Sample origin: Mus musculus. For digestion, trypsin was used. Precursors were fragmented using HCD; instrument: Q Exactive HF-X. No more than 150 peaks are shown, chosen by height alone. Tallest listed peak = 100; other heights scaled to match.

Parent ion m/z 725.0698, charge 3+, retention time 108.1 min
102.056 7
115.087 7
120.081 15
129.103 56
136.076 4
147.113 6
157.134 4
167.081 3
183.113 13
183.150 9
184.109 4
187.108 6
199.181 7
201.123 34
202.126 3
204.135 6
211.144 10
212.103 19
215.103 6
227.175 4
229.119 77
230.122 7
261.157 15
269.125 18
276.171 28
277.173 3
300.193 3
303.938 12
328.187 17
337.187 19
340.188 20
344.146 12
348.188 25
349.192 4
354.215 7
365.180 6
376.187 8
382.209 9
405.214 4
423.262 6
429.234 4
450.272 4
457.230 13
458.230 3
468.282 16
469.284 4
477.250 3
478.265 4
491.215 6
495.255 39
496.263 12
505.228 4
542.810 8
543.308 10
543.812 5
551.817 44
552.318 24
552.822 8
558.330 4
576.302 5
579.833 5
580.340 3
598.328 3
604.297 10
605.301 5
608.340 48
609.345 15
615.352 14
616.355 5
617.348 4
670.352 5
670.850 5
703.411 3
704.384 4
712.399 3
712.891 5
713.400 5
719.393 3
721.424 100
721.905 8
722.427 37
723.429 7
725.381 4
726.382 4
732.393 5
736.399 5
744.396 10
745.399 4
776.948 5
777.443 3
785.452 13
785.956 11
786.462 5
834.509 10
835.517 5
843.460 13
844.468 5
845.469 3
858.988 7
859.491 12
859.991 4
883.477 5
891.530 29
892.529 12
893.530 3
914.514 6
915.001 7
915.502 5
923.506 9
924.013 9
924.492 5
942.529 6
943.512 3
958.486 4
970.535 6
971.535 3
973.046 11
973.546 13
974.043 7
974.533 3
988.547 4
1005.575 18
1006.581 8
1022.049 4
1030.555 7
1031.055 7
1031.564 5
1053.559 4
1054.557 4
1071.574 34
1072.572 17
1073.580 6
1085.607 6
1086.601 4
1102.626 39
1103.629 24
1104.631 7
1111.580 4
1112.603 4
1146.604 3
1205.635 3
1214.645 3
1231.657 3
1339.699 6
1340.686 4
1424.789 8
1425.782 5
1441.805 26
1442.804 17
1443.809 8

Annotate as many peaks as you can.
y1 +K 147.113
y2 +G 204.135
y3 +G 261.157
y4 +S 348.188
y5 +F 495.255
y6 +L 608.340
y7 +L 721.424
y8 +I 834.509
y9 +G 891.530
y10 +N 1005.575
y11 +P 1102.626
y11++ 551.817
y12 +E 1231.657
y14 +PL 1441.805
y15++ +K 785.452
y16++ +F 858.988
y17++ +E 923.506
y18++ +V 973.046
y19++ +D 1030.555
b2 +LD 229.119
b3 +V 328.187
b4 +E 457.230
b5 +F 604.297
b6 +K 732.393
b8 +PL 942.529
b9 +E 1071.574
b12 +PNG 1339.699
b12++ 670.352
y1-H2O 129.103
y2-NH3 187.108
y5-H2O 477.250
y7-H2O 703.411
y10-NH3 988.547
y11-NH3 1085.607
y11-H2O++ 542.810
y11-NH3++ 543.308
y12-NH3 1214.645
y14-NH3 1424.789
y14-H2O++ 712.399
y14-NH3++ 712.891
y15-NH3++ 776.948
y17-NH3++ 915.001
y19-NH3++ 1022.049
b9-H2O 1053.559
b10-NH3++ 576.302
a2 201.123
a3 300.193
a4 429.234
precursor-NH3+++ 719.393
internal-PL-CO 183.150
internal-PN-CO 184.109
internal-IL-CO 199.181
internal-PL 211.144
internal-PN 212.103
internal-DV 215.103
internal-IL 227.175
internal-PNG 269.125
internal-FK 276.171
internal-PLE 340.188
internal-DVE 344.146
internal-VEF 376.187
internal-PNGI 382.209
internal-EFK 405.214
internal-KPLE 468.282
internal-DVEF 491.215
E immonium 102.056
F immonium 120.081
a2 iso1 202.126
b2 iso1 230.122
internal-FK iso1 277.173
y4 iso1 349.192
b4 iso1 458.230
internal-KPLE iso1 469.284
y5 iso1 496.263
y11-NH3++ iso1 543.812
y11++ iso1 552.318
y11++ iso2 552.822
b5 iso1 605.301
y6 iso1 609.345
b12++ iso1 670.850
y7 iso1 722.427
y7 iso2 723.429
y15-NH3++ iso1 777.443
y15++ iso1 785.956
y15++ iso2 786.462
y8 iso1 835.517
y16++ iso1 859.491
y16++ iso2 859.991
y9 iso1 892.529
y9 iso2 893.530
y17-NH3++ iso1 915.502
y17++ iso1 924.013
y18++ iso1 973.546
y18++ iso2 974.043
y10 iso1 1006.581
y19++ iso1 1031.055
y19++ iso2 1031.564
b9-H2O iso1 1054.557
b9 iso1 1072.572
b9 iso2 1073.580
y11-NH3 iso1 1086.601
y11 iso1 1103.629
y11 iso2 1104.631
y14-NH3 iso1 1425.782
y14 iso1 1442.804
y14 iso2 1443.809

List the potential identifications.
LDVEFKPLEPNGILLFSGGK
Match probability: 0.99

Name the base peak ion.
The identity of the m/z 721.424 peak is y7: the last 7 residues (LLFSGGK), charge 1+.

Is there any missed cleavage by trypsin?
Missed sites: 0.

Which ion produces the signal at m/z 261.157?
mz=261.157; ion=y3; description=the last 3 residues (GGK), charge 1+